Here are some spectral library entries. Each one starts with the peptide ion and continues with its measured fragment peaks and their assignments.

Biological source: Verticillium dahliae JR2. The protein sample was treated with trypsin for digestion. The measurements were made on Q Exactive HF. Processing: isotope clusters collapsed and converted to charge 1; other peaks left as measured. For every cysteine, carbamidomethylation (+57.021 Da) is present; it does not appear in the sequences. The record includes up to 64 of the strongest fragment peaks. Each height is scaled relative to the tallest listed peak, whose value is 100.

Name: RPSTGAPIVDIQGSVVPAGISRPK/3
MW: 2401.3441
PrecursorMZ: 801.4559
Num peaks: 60
171.112 1 internal GI
186.124 5
201.123 2 internal IS
209.093 1
215.102 1 internal VD
226.119 3 internal GAP
229.118 1 internal DI
238.082 1
255.109 2
284.198 2
310.216 1
315.309 1
334.179 6 b7²⁺
354.178 2
390.720 2 b8²⁺
407.228 2
425.239 7 internal PIVD
462.783 1 y9²⁺
487.298 2 y4
497.282 5
518.599 1
554.307 2 b11²⁺
570.301 14 b6
582.334 1 internal PAGISR
618.327 1
646.851 4 b13²⁺
657.404 7 y6
681.356 4 b14-H2O²⁺
681.867 2 b14-NH3²⁺
690.367 2 b14²⁺
697.406 2
728.439 6 y7
780.439 15 b8
808.465 2 y8-NH3
825.495 100 y8
879.515 9 b9
924.558 26 y9
938.493 5
939.492 5
994.532 54 b10
997.553 2
1023.619 7 y10
1107.608 17 b11
1110.657 6 y11
1155.547 2
1167.692 16 y12
1168.681 7
1187.594 1
1219.565 1
1235.672 4 b12
1295.736 7 y13
1358.673 1
1359.701 1
1379.740 1 b14
1387.696 2
1478.752 3
1479.789 1
1493.742 6
1549.848 2
1577.853 5 b16
Match confidence: 0.99

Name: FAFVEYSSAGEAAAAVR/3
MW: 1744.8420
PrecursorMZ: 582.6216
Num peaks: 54
129.103 5
136.076 43 imm(Y)
143.082 7 internal AA
143.118 5 internal AV-CO
158.093 4 y1-NH3
159.077 8 internal SA
170.045 5
171.114 5 internal AV
175.119 46 y1
187.071 19 internal GE
191.118 19 a2
197.127 4
201.124 43 internal VE-CO
214.119 7 internal AAA
215.140 5
215.952 4
219.113 27 b2
219.150 9 internal FV-CO
229.119 20 internal VE
235.074 5
247.145 6 internal FV
257.160 14 y2-NH3
258.108 6 internal AGE
261.124 7
265.120 4
274.187 6 y2
300.156 4
302.180 3
321.159 5
345.224 35 y3
359.242 4
366.181 26 b3
376.188 6 internal FVE
413.266 4
416.262 76 y4
460.287 7
465.247 4 b4
487.300 100 y5
558.337 92 y6
589.331 40
594.292 9 b5
687.377 20 y7
702.417 36
725.271 3
744.400 79 y8
763.198 4
775.425 4
810.698 4
815.433 20 y9
872.482 8
902.466 9 y10
908.491 4
936.484 15
1750.912 4
Match confidence: 0.99